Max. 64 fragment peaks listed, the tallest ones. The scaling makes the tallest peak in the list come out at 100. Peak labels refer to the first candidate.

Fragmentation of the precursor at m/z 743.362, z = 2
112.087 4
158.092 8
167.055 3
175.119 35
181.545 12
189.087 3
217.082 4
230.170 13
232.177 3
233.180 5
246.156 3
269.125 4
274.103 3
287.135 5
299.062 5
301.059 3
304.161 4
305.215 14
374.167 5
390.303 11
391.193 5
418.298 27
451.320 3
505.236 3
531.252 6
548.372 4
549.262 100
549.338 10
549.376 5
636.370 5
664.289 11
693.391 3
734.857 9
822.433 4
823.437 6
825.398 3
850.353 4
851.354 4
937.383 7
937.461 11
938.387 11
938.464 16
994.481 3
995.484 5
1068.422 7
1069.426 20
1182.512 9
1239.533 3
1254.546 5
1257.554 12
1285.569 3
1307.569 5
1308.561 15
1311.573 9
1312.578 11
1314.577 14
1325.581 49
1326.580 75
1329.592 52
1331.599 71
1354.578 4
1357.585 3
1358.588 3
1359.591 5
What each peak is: 175.119 = y1; 304.161 = y2; 391.193 = y3; 549.262 = y5; 664.289 = y6; 850.353 = y8; 937.383 = y9; 1068.422 = y10; 418.298 = b1; 549.338 = b2; 636.370 = b3; 693.391 = b4; 822.433 = b5; 937.461 = b6; 994.481 = b7; 158.092 = y1-NH3; 287.135 = y2-NH3; 374.167 = y3-NH3; 531.252 = y5-H2O; 390.303 = a1; 274.103 = int SGE; 112.087 = Imm-R-NH3; 305.215 = intact tag
Best hit: [TMTpro]-LMSGEDGTSER
Est. probability: 99%
Chemical formula: C53[13C]7H101N15[15N]2O24S
Calculated mass: 1484.7102 Da
Source protein: LIM and calponin homology domains-containing protein 1 (Limch1, Q3UH68)
Protein's organism: Mus musculus
Neutral mass: 1484.709 Da
Order not fixed by the main ion series: none

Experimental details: This one is from Mus musculus. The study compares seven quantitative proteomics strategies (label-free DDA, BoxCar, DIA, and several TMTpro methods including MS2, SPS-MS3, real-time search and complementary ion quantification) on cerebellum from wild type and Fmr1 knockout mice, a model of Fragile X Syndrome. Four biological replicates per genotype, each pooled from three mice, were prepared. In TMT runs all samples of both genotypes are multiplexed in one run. Cryopulverized cerebellum lysed by sonication, DTT/CAA, SP3 cleanup and on-bead Trypsin/LysC digestion; TMTpro labeling and high pH reverse phase fractionation; EASY-nLC 1200, 50 cm EASY-Spray column, Orbitrap Eclipse with MS2, SPS-MS3 or RTS-MS3 acquisition. Experimental condition: material: cerebellum; tmt mix: wild type and Fmr1 knockout. Digestion of the proteins employed trypsin. Setup: Orbitrap Eclipse, HCD.